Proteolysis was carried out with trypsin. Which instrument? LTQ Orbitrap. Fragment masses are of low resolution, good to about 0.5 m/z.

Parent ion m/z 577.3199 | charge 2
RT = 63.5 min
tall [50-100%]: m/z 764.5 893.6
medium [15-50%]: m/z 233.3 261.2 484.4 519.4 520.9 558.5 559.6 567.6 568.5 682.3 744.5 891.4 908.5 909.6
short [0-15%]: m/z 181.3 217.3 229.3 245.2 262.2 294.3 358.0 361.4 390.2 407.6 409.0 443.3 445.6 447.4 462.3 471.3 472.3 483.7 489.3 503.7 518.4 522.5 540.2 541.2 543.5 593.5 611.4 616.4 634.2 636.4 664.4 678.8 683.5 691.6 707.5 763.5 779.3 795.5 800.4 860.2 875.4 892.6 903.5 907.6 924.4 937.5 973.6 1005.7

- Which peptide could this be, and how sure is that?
  IFEGANDILR(+6.02) (confidence 0.99)

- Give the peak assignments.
  893.6 -> y8 | 764.5 -> y7 | 261.2 -> b2 | 520.9 -> y9++ | 233.3 -> a2 | 707.5 -> y6 | 447.4 -> b4 or y8++ | 390.2 -> b3 | 636.4 -> y5 | 518.4 -> b5 | 973.6 -> b9 | 294.3 -> y2 | 522.5 -> y4 | 181.3 -> y1

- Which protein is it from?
  Very long-chain specific acyl-CoA dehydrogenase, mitochondrial (Acadvl, P50544), residues 461 to 470.